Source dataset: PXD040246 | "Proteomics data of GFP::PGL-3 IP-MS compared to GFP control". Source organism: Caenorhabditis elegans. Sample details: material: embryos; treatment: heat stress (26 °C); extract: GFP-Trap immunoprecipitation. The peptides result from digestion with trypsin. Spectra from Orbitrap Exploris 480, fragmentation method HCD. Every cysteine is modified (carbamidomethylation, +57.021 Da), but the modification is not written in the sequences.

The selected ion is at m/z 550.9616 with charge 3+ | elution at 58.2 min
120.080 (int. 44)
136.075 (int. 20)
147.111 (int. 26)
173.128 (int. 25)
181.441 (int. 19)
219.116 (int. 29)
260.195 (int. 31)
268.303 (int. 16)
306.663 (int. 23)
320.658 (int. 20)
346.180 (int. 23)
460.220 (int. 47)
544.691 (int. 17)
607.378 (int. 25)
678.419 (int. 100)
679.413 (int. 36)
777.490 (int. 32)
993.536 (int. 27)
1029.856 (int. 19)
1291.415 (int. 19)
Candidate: M(ox)VVNPTDTVASFILK
Confidence: confident, 99%
Mass error: -4.2 ppm
Intensity explained: 60%
Bonds covered: 7 of 14
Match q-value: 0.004
Protein: Ubiquitin-like protein atg-12 (lgg-3, Q10931)
Position in protein: 47-61
Species: Caenorhabditis elegans
Order taken from the database: M1-V3, P5-T8, S11-I13
Ions assigned:
147.111 y1
260.195 y2
607.378 y5
678.419 y6
777.490 y7
346.180 b3
460.220 b4
219.116 a2
120.080 imm. F